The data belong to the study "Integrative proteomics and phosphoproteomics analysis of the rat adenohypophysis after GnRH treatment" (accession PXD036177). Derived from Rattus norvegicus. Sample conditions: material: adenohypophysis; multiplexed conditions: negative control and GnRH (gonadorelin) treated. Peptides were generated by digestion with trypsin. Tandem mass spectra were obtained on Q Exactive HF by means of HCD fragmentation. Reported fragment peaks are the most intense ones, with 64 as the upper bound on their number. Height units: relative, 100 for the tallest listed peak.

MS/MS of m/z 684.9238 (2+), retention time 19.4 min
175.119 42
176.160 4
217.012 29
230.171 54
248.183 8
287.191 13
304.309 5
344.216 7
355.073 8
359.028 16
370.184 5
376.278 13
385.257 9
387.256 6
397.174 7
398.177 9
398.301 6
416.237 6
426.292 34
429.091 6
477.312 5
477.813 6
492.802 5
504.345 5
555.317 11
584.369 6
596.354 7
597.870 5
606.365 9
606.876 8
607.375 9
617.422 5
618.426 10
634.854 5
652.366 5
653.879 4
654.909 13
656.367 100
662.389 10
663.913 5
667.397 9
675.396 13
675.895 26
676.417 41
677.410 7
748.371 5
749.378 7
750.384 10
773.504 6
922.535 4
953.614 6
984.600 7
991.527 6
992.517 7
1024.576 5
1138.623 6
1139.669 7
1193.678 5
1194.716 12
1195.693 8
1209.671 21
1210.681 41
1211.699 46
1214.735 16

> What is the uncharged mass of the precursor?
1367.833 Da, obtained as 2 × (m/z − 1.00728).

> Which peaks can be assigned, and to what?
tag ion	230.171
y1	175.119
prec-NH3²⁺	676.417
b1	287.191
b7	1194.716
y3	385.257
b5	984.600
y5	596.354
b2	416.237
y6	953.614
b3	773.504
b7²⁺	597.870
b5²⁺	492.802
y6²⁺	477.312

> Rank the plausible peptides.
{"[TMT6plex]-GEK[TMT6plex]PNPLR": "fairly high"}

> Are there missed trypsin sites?
Zero.

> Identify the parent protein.
Platelet-activating factor acetylhydrolase IB subunit alpha2 (Pafah1b2, O35264), residues 143 to 150.

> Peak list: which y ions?
y1, y3, y5 and y6.

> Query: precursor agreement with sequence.
From the calculated m/z, 684.9218, an error of +2.9 ppm follows.